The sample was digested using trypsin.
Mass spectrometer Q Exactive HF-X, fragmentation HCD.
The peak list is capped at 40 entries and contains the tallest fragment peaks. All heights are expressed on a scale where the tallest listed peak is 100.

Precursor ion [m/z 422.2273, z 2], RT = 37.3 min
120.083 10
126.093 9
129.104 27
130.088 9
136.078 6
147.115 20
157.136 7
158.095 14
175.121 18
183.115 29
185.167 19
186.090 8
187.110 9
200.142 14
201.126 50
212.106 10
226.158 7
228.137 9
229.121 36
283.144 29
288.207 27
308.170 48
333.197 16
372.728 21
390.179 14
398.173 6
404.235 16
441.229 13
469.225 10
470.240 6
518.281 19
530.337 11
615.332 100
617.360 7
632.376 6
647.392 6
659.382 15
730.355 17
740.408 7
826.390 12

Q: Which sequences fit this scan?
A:
1. IDPNAWK (prob. 0.99)

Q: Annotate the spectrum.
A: {"147.115": "y1 +K", "333.197": "y2 +W", "404.235": "y3 +A", "518.281": "y4 +N", "615.332": "y5 +P", "308.170": "y5++", "730.355": "y6 +D", "229.121": "b2 +ID", "129.104": "y1-H2O", "130.088": "y1-NH3", "201.126": "a2", "158.095": "NA-CO internal", "186.090": "NA internal", "212.106": "PN internal", "283.144": "PNA internal", "398.173": "DPNA internal", "469.225": "PNAW internal"}

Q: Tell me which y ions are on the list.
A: y1, y2, y3, y4, y5 and y6.